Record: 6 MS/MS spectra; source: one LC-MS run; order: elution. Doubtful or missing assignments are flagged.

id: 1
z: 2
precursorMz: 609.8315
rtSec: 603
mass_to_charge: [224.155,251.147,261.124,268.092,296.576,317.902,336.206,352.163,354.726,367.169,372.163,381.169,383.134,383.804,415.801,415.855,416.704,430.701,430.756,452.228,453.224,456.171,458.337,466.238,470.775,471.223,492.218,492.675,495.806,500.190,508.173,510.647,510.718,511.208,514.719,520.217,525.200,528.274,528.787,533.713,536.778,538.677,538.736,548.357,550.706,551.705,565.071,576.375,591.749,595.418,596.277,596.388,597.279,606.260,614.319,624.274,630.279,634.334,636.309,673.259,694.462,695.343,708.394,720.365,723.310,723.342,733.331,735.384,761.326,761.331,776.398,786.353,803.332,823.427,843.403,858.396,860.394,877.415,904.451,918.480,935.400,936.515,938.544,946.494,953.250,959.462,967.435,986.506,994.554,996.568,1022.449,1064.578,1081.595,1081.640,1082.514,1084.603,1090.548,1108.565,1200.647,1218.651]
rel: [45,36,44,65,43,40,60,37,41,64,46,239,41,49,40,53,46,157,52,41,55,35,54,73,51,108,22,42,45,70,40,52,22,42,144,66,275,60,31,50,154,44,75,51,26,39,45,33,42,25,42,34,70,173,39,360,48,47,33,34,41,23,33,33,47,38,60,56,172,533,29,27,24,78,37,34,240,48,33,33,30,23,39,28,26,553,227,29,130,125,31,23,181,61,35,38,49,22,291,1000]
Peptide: HSGQDVHVVLK (99%)
Calculated mass: 1217.6517 Da
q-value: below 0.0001
Assigned peaks: 352.16 = internal DVH, 372.16 = b(7)-H2O++, 381.17 = b(7)++, 430.70 = b(8)++, 458.34 = y(4), 508.17 = b(5)-NH3, 525.20 = b(5), 528.27 = b(10)-NH3++, 536.78 = b(10)++, 596.28 = a(6), 606.26 = b(6)-H2O, 624.27 = b(6), 694.46 = y(6), 733.33 = a(7), 761.33 = b(7), 860.39 = b(8), 959.46 = b(9), 994.55 = y(9), 1064.58 = y(10)-NH3, 1081.60 = y(10), 1218.65 = parent

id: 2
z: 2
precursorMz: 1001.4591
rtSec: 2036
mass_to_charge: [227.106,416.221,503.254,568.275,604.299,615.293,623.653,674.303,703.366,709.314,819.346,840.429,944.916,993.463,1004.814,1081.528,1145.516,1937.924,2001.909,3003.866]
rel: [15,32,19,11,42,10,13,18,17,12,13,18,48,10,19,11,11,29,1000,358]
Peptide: IPEIDSSDM(ox)SAHVTSPSGR (90%)
Calculated mass: 2000.9109 Da
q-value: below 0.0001
Assigned peaks: 416.22 = y(4), 503.25 = y(5), 604.30 = y(6), 674.30 = y(13)++, 703.37 = y(7), 840.43 = y(8), 944.92 = y(18)++, 1081.53 = y(11)-CH4SO, 1145.52 = y(11), 2001.91 = parent

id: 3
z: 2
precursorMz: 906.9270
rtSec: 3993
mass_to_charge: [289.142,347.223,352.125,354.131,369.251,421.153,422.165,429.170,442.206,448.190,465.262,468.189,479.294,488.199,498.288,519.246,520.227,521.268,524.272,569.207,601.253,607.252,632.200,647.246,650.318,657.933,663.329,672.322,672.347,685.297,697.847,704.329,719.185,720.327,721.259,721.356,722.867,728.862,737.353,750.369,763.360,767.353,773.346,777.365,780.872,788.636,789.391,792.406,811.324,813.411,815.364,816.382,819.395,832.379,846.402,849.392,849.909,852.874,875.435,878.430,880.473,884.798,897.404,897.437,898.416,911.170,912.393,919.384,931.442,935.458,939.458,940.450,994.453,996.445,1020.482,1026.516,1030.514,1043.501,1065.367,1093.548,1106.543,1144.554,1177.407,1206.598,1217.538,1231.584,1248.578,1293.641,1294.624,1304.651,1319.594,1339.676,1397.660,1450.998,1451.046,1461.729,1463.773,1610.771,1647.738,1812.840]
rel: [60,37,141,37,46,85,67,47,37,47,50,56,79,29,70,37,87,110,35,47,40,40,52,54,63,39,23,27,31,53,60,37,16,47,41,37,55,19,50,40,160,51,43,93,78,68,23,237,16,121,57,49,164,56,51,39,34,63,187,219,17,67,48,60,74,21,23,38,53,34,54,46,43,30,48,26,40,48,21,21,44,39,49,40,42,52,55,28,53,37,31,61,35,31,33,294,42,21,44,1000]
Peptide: M(ox)GFPASIVDSAAENM(ox)IK (99%)
Calculated mass: 1811.8434 Da
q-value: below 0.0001
Assigned peaks: 520.23 = b(5), 521.27 = y(4), 607.25 = b(6), 650.32 = y(5), 704.33 = y(6)-NH3, 720.33 = b(7), 721.36 = y(6), 722.87 = y(14)-NH3++, 792.41 = y(7), 819.40 = b(8), 898.42 = parent-NH3++, 994.45 = y(9), 1206.60 = y(11), 1293.64 = y(12), 1461.73 = y(14)

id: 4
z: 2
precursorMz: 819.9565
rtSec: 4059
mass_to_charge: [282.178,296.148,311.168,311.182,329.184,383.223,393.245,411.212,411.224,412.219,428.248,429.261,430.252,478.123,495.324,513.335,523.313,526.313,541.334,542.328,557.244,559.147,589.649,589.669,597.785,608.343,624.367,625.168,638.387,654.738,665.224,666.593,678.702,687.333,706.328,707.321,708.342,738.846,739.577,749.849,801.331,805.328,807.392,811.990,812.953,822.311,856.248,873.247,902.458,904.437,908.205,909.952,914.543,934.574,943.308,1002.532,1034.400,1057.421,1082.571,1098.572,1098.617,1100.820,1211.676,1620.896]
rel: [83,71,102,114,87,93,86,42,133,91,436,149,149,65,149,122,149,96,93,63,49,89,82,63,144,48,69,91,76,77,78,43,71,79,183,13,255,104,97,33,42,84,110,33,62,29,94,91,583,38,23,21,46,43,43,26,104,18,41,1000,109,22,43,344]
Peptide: QSLVLPVPVPSSSGGSK (90%)
Calculated mass: 1637.8988 Da
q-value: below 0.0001
Assigned peaks: 311.17 = b(3)-H2O, 329.18 = b(3), 411.22 = b(4)-NH3, 428.25 = b(4), 513.34 = a(5), 541.33 = b(5), 638.39 = b(6), 706.33 = y(8), 902.46 = y(10), 1098.57 = y(12), 1211.68 = y(13)

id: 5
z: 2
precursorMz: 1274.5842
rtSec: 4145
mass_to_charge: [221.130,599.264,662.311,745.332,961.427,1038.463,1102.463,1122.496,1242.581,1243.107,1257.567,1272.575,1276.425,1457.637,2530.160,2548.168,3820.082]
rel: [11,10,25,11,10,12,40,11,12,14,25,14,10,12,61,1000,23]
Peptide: QAFTDVATGSLGQGLGAAC(cam)GM(ox)AYTGK (60%); else something unlisted (40%)
Assigned peaks: 662.31 = b(6), 961.43 = b(10)-NH3, 1038.46 = y(11)-CH4SO, 1102.46 = y(11), 1272.58 = y(13), 1457.64 = y(15), 2548.17 = parent

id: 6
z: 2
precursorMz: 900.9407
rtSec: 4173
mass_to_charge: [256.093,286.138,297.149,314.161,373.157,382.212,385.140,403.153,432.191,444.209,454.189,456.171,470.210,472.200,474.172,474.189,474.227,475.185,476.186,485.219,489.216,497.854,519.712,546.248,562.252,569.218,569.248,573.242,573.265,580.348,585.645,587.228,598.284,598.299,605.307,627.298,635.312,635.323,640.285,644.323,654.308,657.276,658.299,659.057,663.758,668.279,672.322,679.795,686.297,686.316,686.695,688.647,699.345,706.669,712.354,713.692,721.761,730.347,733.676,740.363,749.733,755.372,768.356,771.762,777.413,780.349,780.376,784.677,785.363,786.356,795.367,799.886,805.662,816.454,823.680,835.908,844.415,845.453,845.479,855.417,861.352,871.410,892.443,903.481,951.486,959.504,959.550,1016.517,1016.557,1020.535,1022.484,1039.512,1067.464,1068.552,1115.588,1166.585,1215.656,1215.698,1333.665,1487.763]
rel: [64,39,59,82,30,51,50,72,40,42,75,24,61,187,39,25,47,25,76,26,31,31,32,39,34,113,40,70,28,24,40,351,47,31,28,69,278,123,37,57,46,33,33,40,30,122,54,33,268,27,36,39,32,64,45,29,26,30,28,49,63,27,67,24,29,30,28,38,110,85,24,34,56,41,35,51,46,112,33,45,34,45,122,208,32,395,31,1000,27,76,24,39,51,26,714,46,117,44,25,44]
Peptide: (ac)-AAEGTDVVGGGPLGGC(cam)LTK (99%)
Calculated mass: 1799.8724 Da
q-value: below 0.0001
Assigned peaks: 286.14 = a(3), 432.19 = internal GC(cam)LT, 444.21 = a(5), 454.19 = b(5)-H2O, 472.20 = b(5), 485.22 = internal PLGGC(cam), 569.22 = b(6)-H2O, 587.23 = b(6), 598.30 = internal PLGGC(cam)L, 635.32 = y(6), 658.30 = a(7), 668.28 = b(7)-H2O, 686.30 = b(7), 785.36 = b(8), 799.89 = y(17)-H2O++, 835.91 = y(18)-NH3++, 844.42 = y(18)++, 845.45 = y(8), 892.44 = parent-NH3++, 959.50 = y(10), 1016.52 = y(11), 1115.59 = y(12), 1166.59 = b(13), 1487.76 = y(16)

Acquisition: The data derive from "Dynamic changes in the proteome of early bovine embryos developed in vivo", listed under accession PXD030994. Source organism: Bos taurus. Embryo pools lysed, reduced, alkylated and Trypsin/LysC digested with PreOmics iST kit; one embryo-equivalent (~300 ng) on Aurora C18 nanoLC column, 120 min gradient, timsTOF Pro DDA-PASEF; spectral counting quantification. The enzyme used for digestion was trypsin. The instrument used was timsTOF Pro.